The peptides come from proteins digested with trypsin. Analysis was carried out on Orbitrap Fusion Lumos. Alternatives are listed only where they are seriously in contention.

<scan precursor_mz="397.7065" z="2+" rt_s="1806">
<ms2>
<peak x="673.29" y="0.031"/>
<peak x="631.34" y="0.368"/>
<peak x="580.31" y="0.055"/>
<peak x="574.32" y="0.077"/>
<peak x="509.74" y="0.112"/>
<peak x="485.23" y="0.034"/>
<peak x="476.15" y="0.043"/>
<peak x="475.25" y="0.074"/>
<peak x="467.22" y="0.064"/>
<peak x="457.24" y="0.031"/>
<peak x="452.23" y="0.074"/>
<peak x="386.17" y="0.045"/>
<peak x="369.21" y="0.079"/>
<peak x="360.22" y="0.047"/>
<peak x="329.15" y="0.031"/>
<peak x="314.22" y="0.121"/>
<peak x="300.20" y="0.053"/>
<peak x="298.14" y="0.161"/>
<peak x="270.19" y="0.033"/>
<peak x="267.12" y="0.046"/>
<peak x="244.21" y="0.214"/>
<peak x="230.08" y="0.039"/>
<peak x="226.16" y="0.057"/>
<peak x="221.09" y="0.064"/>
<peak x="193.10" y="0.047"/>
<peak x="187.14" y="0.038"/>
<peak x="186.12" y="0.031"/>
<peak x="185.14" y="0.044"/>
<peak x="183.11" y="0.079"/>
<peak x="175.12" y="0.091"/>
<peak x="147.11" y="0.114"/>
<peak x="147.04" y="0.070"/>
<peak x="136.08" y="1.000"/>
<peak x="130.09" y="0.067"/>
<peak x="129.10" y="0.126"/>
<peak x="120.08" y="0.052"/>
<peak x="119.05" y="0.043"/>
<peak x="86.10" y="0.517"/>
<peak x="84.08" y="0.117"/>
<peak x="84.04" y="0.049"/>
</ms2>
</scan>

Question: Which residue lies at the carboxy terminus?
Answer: Residue: lysine (K).

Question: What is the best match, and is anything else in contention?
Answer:
#1 YGVDNVK (99%)

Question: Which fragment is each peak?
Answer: y1+ 147.11; y3+ 360.22; y4+ 475.25; y5+ 574.32; y6+ 631.34; b2+ 221.09; y1-H2O+ 129.10; y1-NH3+ 130.09; y4-H2O+ 457.24; a2+ 193.10; int DN 230.08; int VDN 329.15; int GVDN 386.17; immonium K-NH3 84.08; immonium Y 136.08

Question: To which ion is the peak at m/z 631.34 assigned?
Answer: The identity of the m/z 631.34 peak is y6+: the last 6 residues (GVDNVK), charge 1+.

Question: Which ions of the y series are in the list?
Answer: y1, y3, y4, y5 and y6.